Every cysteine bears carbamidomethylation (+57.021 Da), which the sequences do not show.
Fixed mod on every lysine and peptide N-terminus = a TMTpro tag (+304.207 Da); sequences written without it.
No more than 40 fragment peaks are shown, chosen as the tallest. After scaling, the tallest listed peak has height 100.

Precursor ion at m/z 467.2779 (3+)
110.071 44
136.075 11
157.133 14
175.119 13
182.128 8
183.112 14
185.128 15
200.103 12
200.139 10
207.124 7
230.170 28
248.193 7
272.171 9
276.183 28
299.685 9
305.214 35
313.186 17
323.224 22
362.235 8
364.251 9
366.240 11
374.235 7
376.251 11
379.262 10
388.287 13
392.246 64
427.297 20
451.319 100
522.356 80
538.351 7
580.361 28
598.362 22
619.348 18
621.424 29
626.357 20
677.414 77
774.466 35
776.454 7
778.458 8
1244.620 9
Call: SPHPPEK
Conf.: 99%
Could also be: none found
Modified residues: only the fixed ones | Error: +0.2 ppm | Share of listed intensity explained: 48% | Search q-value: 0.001 | Source protein: Apolipoprotein M (Apom, Q9Z1R3) | Position in protein: 152-158 | Protein's organism: Mus musculus | Observed mass: 1398.812 Da
Identified fragments: y1 = 451.319, y2 = 580.361, y3 = 677.414, y4 = 774.466, b1 = 392.246, b3 = 626.357, a1 = 364.251, a3 = 598.362, immonium H = 110.071, tag ion = 305.214

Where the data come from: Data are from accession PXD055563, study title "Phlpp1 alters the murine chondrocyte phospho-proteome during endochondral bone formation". Sample species: Mus musculus. Experimental condition: material: chondrocytes; extract: total protein (unenriched); fraction: 02. The sample was digested using trypsin. The experiment used Orbitrap Fusion Lumos as its mass spectrometer.